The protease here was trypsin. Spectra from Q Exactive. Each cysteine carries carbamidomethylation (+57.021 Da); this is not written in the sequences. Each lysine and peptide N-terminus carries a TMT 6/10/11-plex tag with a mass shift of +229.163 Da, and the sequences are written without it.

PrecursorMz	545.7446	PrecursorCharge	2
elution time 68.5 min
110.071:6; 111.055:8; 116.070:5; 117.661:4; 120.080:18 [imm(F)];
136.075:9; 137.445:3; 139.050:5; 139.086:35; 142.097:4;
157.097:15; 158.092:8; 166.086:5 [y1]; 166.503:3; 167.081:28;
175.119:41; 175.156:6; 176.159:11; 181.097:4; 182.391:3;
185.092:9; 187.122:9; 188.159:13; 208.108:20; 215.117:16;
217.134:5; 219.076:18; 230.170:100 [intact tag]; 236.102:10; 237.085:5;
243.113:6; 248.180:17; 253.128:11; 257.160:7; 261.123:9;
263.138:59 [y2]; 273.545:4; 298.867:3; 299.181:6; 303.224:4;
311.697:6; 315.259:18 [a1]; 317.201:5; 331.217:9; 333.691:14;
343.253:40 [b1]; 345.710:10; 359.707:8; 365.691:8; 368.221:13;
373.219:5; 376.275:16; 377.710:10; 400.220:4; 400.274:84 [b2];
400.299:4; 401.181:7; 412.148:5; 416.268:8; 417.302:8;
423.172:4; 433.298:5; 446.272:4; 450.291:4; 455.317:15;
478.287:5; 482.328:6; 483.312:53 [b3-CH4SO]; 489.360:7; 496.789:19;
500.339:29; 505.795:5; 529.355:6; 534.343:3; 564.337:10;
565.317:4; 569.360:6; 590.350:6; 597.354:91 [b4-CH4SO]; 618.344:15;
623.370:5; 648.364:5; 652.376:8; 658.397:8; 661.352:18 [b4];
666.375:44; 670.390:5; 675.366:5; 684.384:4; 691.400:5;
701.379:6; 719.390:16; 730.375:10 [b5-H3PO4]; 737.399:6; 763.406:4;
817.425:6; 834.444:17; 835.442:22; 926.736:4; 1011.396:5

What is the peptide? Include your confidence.
LGM(ox)NS(ph)PF
Probability: 99%